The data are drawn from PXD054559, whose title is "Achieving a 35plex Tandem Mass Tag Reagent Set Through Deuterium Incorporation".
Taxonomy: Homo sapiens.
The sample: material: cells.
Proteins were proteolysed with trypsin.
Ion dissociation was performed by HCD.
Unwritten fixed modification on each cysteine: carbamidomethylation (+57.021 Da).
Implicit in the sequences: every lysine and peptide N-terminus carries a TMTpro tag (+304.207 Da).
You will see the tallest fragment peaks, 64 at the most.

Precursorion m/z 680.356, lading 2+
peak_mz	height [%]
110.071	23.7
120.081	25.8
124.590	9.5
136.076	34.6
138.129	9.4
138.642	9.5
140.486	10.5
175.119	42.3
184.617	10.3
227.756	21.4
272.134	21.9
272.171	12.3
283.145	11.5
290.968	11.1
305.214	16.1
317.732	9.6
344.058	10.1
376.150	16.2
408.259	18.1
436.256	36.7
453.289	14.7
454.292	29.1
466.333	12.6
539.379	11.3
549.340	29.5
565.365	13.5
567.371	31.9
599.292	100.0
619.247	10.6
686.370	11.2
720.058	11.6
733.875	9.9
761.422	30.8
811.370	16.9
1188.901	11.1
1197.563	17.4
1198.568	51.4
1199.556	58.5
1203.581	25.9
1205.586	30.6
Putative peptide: MLPDYFNR (probable, 90%)
Modifications: only the fixed ones
Formula: C56[13C]7H95N13[15N]2O16S
Theoretical neutral mass: 1358.6977 Da
Share of listed intensity explained: 44%
Species: Homo sapiens
Ions assigned: y4 (599.292); y1 (175.119); b1 (436.256); Y immonium (136.076); b4 (761.422); b2 (549.340); F immonium (120.081); y2-17 (272.134); a1 (408.259); y6 (811.370); internal-PDY (376.150); cleaved tag (305.214)